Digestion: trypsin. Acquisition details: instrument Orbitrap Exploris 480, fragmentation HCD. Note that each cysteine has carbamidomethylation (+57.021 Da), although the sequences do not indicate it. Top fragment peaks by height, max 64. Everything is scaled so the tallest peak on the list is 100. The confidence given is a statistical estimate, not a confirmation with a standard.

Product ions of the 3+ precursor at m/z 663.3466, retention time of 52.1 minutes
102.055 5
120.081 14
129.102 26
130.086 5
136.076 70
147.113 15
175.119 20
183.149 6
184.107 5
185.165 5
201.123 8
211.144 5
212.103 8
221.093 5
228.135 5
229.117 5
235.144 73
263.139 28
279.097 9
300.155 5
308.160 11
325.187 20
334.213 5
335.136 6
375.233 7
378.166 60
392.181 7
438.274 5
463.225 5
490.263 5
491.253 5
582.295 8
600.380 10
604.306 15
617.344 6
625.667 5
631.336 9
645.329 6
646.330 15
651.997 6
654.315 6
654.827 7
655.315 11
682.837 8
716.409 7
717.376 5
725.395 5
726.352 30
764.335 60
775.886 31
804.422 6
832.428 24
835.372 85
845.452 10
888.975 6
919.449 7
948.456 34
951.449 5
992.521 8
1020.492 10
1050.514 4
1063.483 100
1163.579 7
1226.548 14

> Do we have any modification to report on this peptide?
No, none to report.

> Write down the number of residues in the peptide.
Residue count: 19.

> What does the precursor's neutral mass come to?
1987.018 Da, calculated as (m/z − 1.00728) × 3.

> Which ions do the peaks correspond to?
ion	m/z
y1 +K	147.113
y7	804.422
y8 +D	919.449
y9 +T	1020.492
y13++	682.837
y14++ +S	726.352
y15++ +V	775.886
y16++ +I	832.428
y17++ +I	888.975
b2 +NP	212.103
b3 +I	325.187
b4 +I	438.274
y1-H2O	129.102
y1-NH3	130.086
b3-NH3	308.160
a2	184.107
imm. E	102.055

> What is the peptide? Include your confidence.
NPIIVSSSGLTDSAEKNQK (firm)
Likely co-fragmented peptide: VYDLACNDTVR, 2+, precursor 663.31. Ions: y1 175.119, b2 263.139, y3 375.233, b3 378.166, y4 490.263, b4 491.253, y5 604.306, y6 764.335, y7 835.372, y8 948.456, y9 1063.483, y10 1226.548